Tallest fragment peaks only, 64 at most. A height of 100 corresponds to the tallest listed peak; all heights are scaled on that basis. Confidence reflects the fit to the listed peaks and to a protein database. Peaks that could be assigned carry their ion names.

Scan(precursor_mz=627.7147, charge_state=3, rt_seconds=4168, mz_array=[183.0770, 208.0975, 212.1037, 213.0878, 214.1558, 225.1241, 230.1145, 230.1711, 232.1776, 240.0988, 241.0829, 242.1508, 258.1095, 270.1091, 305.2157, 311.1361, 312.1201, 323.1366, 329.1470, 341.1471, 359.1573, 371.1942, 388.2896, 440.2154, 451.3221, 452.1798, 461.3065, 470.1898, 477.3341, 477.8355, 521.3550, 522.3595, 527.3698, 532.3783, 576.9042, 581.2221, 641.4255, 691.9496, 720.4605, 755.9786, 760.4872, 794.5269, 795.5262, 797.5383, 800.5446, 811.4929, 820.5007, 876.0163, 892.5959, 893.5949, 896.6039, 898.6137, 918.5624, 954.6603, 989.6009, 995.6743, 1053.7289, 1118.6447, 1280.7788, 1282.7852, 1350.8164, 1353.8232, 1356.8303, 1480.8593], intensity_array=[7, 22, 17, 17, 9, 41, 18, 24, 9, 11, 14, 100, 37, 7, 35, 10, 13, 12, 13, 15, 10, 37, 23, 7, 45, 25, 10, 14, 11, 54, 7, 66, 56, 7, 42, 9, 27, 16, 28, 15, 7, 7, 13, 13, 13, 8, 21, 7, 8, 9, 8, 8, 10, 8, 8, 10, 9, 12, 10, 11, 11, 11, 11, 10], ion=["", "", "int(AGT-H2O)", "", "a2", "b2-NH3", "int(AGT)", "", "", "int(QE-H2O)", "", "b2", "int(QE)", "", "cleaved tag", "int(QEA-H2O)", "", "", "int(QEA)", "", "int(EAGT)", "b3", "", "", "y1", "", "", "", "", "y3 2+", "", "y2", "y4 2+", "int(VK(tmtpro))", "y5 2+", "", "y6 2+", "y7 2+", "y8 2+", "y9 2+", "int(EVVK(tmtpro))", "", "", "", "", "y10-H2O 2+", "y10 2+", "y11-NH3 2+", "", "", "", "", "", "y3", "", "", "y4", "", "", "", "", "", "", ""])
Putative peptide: IQEAGTEVVK(tmtpro)AK(tmtpro) (0.99)
Mods: a TMTpro tag on K10 and a TMTpro tag on K12 | Precursor error: -0.3 ppm | Share of listed intensity explained: 64% | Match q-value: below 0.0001 | From protein: Malate dehydrogenase, mitochondrial (Mdh2, P08249) | Observed mass: 1880.122 Da | Order taken from the database: I1-Q2

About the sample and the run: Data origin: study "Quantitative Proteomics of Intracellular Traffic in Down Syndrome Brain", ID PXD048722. The sample was obtained from Mus musculus. Recorded for this sample: strain: Ts65Dn x B6C3F1 offspring; material: cerebral cortex synaptic fraction; extract: Triton-insoluble synaptic fraction. Digestion enzyme: trypsin. Recorded on Orbitrap Fusion.